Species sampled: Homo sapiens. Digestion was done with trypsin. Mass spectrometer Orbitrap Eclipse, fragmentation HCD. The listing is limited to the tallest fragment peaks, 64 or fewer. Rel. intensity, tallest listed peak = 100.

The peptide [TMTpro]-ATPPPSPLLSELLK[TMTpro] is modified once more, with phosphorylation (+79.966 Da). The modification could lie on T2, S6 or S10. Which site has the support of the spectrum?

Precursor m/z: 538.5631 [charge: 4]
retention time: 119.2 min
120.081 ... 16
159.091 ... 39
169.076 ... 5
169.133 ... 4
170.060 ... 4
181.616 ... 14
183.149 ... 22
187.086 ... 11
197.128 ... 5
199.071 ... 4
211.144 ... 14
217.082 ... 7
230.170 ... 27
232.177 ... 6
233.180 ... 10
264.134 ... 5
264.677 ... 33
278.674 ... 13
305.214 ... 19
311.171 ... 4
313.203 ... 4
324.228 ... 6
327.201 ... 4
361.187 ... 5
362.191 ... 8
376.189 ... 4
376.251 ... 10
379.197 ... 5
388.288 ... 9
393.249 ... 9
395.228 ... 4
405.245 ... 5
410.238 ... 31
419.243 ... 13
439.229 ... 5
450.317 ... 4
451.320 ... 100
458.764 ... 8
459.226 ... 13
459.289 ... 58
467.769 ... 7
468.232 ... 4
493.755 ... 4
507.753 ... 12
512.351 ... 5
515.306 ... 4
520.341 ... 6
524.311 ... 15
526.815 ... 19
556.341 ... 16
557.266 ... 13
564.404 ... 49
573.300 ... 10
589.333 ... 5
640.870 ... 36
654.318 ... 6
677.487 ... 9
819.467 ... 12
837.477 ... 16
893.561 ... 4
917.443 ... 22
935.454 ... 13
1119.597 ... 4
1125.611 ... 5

The modified site is T2, giving [TMTpro]-AT[Phospho]PPPSPLLSELLK[TMTpro]. Judged by b2 at 557.266 and b3 at 654.318, the fit is to T2 and not to S6. The ion evidence from b2 at 557.266, b3 at 654.318 and b6 at 935.454 matches a modified T2 and not a modification on S10.

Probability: 99%
Explained peaks:
| m/z | ion |
|---|---|
| 305.21 | whole tag |
| 324.23 | internal-PLL |
| 376.25 | b1 |
| 379.20 | internal-PPPS |
| 395.23 | internal-PSPL |
| 451.32 | y1 |
| 459.29 | b2-H3PO4 |
| 556.34 | b3-H3PO4 |
| 557.27 | b2 |
| 564.40 | y2 |
| 589.33 | internal-PPPSPL |
| 654.32 | b3 |
| 677.49 | y3 |
| 837.48 | b6-H3PO4 |
| 893.56 | y5 |
| 917.44 | b6-H2O |
| 935.45 | b6 |